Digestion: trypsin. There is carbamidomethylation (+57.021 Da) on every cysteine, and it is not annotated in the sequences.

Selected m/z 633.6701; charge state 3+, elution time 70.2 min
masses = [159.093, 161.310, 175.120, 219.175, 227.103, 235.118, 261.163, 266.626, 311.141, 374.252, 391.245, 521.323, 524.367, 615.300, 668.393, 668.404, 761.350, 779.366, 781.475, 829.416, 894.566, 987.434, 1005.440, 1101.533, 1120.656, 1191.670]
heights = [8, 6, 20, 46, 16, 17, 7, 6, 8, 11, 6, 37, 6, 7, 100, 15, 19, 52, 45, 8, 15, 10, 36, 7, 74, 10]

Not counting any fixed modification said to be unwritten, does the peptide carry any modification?
None.

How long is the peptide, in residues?
Residue count: 15.

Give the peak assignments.
175.120	y1
227.103	int(PE)
235.118	b2
261.163	y4²⁺
311.141	int(YF)
374.252	y3
391.245	y6²⁺
521.323	y4
668.393	y5
761.350	b6-H2O
779.366	b6
781.475	y6
894.566	y7
987.434	b8-H2O
1005.440	b8
1120.656	y9
1191.670	y10

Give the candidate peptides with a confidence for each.
HPYFYAPELLFFAKR
How sure: 99%

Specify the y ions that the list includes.
y1, y3, y4, y5, y6, y7, y9 and y10.

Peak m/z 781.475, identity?
m/z 781.475 corresponds to y6, i.e. the last 6 residues (LFFAKR), charge 1+.